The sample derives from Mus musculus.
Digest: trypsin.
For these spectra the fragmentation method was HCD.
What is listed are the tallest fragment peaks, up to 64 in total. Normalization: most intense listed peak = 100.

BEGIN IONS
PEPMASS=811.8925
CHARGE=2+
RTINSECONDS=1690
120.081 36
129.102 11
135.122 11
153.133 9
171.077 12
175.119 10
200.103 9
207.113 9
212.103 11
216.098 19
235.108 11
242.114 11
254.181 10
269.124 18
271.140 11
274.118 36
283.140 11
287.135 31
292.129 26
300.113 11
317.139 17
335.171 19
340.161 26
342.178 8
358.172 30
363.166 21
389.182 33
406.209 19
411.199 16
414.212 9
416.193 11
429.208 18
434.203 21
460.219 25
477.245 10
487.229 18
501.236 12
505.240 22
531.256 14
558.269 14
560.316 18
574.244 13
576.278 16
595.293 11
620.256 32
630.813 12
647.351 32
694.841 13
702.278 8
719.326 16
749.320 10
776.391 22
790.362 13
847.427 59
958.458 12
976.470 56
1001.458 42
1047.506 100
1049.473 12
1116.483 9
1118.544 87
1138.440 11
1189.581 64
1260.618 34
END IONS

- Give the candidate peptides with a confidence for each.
  FSGAAAAAEAESGGGGGKK - 99%

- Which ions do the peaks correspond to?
  120.081: imm(F), 129.102: y1-H2O, 200.103: internal GAA, 207.113: a2, 216.098: internal SGA, 235.108: b2, 271.140: internal GAAA, 274.118: b3-H2O, 287.135: internal SGAA, 292.129: b3, 335.171: a4, 363.166: b4, 406.209: a5, 416.193: b5-H2O, 434.203: b5, 477.245: a6, 487.229: b6-H2O, 505.240: b6, 558.269: b7-H2O, 560.316: y7, 576.278: b7, 595.293: y14++, 630.813: y15++, 647.351: y8, 694.841: y17++, 776.391: y9, 847.427: y10, 958.458: y11-H2O, 976.470: y11, 1047.506: y12, 1118.544: y13, 1189.581: y14, 1260.618: y15